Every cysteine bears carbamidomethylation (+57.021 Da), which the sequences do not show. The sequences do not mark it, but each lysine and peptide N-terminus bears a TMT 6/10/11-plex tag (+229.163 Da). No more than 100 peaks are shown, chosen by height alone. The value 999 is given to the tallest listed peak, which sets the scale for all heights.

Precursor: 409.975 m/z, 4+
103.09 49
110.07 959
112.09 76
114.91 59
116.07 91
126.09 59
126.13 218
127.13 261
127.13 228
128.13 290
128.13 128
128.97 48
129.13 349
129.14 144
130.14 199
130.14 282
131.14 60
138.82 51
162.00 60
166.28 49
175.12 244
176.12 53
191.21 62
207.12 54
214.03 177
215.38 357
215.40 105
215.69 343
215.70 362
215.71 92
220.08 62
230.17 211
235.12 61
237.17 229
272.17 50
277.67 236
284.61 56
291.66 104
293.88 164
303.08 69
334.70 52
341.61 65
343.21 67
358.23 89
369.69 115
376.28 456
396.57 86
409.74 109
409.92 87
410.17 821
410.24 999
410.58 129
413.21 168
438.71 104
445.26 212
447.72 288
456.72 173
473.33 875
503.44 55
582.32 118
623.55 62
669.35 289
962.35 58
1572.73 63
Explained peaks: {"110.07": "imm H", "126.13": "tag reporter", "127.13": "tag reporter", "127.13": "tag reporter", "128.13": "tag reporter", "128.13": "tag reporter", "129.13": "tag reporter", "129.14": "tag reporter", "130.14": "tag reporter", "130.14": "tag reporter", "131.14": "tag reporter", "207.12": "internal PH-CO", "230.17": "whole tag", "235.12": "internal PH", "237.17": "y2 2+", "291.66": "b3 2+", "358.23": "b1", "369.69": "b5-H2O 2+", "376.28": "y1", "413.21": "b6-H2O 2+", "445.26": "b2", "456.72": "b7-H2O 2+", "473.33": "y2", "582.32": "b3", "669.35": "b4"}
Call: QSHSSSSPHPK, probability 0.99
Protein match: Serine/arginine repetitive matrix protein 2 (SRRM2, Q9UQ35)
Species: Homo sapiens
Stretches of unproven order: S5-H9

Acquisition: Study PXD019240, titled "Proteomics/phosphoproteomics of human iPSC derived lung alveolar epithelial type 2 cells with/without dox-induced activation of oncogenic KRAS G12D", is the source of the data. The sample was prepared from Homo sapiens. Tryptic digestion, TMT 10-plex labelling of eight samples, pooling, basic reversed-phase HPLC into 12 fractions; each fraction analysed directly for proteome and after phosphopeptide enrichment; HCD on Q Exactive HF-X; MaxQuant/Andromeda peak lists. Sample conditions: strain: iPSC line with NKX2-1 GFP and SFTPC tdTomato reporters; material: iPSC-derived alveolar epithelial type 2 cells; genotype: doxycycline-inducible KRAS G12D in AAVS1; extract: whole proteome; tmt mix: doxycycline vs vehicle. Proteolysis was carried out with trypsin. Instrument of acquisition: Q Exactive HF-X. These are deconvoluted peaks, so an ion of higher charge, the precursor included, can appear at its 1+ m/z.